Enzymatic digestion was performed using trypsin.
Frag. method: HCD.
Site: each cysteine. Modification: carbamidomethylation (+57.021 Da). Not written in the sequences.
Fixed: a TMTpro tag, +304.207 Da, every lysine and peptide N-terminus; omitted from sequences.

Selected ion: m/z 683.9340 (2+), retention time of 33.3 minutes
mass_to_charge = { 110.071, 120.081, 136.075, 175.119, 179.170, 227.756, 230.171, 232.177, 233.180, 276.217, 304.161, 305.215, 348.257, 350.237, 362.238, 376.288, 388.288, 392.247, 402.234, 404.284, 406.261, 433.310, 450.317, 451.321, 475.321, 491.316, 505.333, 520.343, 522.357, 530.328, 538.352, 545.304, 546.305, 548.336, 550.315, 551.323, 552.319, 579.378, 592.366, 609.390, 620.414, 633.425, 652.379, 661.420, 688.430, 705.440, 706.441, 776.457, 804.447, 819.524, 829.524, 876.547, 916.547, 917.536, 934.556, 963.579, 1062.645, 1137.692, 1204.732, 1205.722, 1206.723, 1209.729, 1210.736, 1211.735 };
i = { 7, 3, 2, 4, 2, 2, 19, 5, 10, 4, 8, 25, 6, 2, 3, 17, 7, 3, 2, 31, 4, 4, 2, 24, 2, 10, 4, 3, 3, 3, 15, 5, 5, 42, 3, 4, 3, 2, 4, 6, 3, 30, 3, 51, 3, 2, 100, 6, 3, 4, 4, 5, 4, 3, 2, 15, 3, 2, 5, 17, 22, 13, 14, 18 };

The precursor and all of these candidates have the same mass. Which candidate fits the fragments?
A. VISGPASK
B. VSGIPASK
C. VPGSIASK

VSGIPASK, labeled B. The b and y ion matches total 9 for A, 12 for B and 7 for C.

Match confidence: 99%
Fragment assignments: 451.321 is y1, 538.352 is y2, 609.390 is y3, 706.441 is y4, 819.524 is y5, 876.547 is y6, 963.579 is y7, 404.284 is b1, 491.316 is b2, 548.336 is b3, 661.420 is b4, 916.547 is b7, 433.310 is y1-H2O, 592.366 is y3-NH3, 688.430 is y4-H2O, 530.328 is b3-H2O, 376.288 is a1, 520.343 is a3, 633.425 is a4, 305.215 is whole tag